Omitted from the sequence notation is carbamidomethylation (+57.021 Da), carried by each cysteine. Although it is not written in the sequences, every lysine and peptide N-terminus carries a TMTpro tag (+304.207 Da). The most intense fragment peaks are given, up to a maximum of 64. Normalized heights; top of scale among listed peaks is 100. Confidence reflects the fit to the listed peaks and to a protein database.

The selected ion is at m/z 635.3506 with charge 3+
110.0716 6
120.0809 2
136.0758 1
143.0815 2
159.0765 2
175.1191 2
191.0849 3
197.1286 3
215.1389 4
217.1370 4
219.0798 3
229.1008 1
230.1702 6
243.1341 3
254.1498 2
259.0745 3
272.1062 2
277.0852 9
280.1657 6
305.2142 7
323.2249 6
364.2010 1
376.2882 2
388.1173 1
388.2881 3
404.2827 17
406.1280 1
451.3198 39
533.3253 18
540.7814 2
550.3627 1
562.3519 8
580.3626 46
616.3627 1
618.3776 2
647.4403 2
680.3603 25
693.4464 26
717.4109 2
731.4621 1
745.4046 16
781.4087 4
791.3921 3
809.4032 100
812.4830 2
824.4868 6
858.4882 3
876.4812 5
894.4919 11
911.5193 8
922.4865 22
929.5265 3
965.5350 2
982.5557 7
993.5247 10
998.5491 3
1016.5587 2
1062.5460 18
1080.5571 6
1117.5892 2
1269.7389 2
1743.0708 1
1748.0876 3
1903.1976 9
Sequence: VEM[+15.9949]EIASMLEK (99%)
PTMs: oxidation on M3
Chemical formula: C70[13C]14H144N14[15N]4O26S2
Calculated mass: 1903.0292 Da
Mass error: +0.4 ppm
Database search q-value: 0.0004
Species: Python bivittatus
Precursor neutral mass: 1903.030 Da
Residues the ladder does not order: none
Ion assignments: b4 = 809.40; y2 = 580.36; y1 = 451.32; y3 = 693.45; b3 = 680.36; b5 = 922.49; b7-H2O = 1062.55; b2 = 533.33; b1 = 404.28; b4-CH4SO = 745.40; y5-NH3 = 894.49; b6 = 993.52; internal EM[+15.9949] = 277.09; y5 = 911.52; y2-H2O = 562.35; whole tag = 305.21; y6 = 982.56; b7 = 1080.56; y4 = 824.49; a4 = 781.41; internal EI-CO = 215.14; b5-CH4SO = 858.49; internal SM = 219.08; b6-CH4SO = 929.53; internal SM-CO = 191.08; b4-H2O = 791.39; internal EI = 243.13; internal EM[+15.9949]-H2O = 259.07; a1 = 376.29; internal AS = 159.08; y6-NH3 = 965.54; b7-CH4SO = 1016.56; b3-CH4SO = 616.36; internal EM[+15.9949]E-H2O = 388.12; internal EM[+15.9949]E = 406.13

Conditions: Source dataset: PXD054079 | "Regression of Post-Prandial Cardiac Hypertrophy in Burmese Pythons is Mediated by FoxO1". The material is from Python bivittatus. The digesting enzyme was trypsin. Instrument of acquisition: Q Exactive HF-X. Fragments with a clear isotope pattern were recalculated as singly charged ions.